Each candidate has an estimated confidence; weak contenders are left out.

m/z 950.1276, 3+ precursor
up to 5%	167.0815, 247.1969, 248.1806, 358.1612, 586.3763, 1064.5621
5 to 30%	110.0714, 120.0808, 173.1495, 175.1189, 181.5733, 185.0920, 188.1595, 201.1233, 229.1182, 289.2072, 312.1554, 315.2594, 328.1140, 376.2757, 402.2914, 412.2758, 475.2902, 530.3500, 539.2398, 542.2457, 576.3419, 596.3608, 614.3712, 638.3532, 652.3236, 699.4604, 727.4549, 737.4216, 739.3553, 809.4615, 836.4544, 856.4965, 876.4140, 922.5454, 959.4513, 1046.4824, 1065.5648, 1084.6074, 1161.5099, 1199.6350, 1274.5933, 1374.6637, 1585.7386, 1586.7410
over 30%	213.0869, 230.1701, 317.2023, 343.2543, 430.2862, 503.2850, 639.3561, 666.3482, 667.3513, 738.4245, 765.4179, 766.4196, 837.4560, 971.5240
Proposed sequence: [+229.1629]-SLPSLEDIDPDVLDSM[+15.9949]HSLGC[+57.0215]FR
Est. probability: 0.99
Also possible: none in contention
Explained intensity: 42%
Backbone bonds with an ion: 13 of 22
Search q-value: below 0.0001
Protein's organism: Mus musculus
Order not fixed by the main ion series: P3-S4, P10-M16, G20-F22
Explained peaks:
230.1701	tag ion
971.5240	b7
430.2862	b2
317.2023	b1
614.3712	b4
1199.6350	b9
739.3553	y6
1046.4824	y9-CH4SO
110.0714	imm(H)
727.4549	b5
1161.5099	y10-CH4SO
402.2914	a2
312.1554	internal-PDV
596.3608	b4-H2O
175.1189	y1
876.4140	y7
652.3236	y5
856.4965	b6
1274.5933	y11-CH4SO
328.1140	internal-DPD
1586.7410	y14-CH4SO isotope
539.2398	y4
412.2758	b2-H2O
120.0808	imm(F)
699.4604	a5
289.2072	a1
1585.7386	y14-CH4SO
542.2457	internal-PSLED
1084.6074	b8
959.4513	y8-CH4SO
586.3763	a4
358.1612	internal-LED

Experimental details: The sample was sourced from Mus musculus. The sample: strain: C57BL/6J background; material: hippocampus; time: postnatal day 20; extract: total proteome (phospho-enrichment flow-through), high-pH reversed-phase fraction; tmt mix: 5 control and 5 Ndr1/2 double knockout hippocampi; fraction: high-pH fraction 4. Proteins were subjected to digestion with trypsin. Instrument used: Orbitrap Eclipse. Fragmentation used: HCD.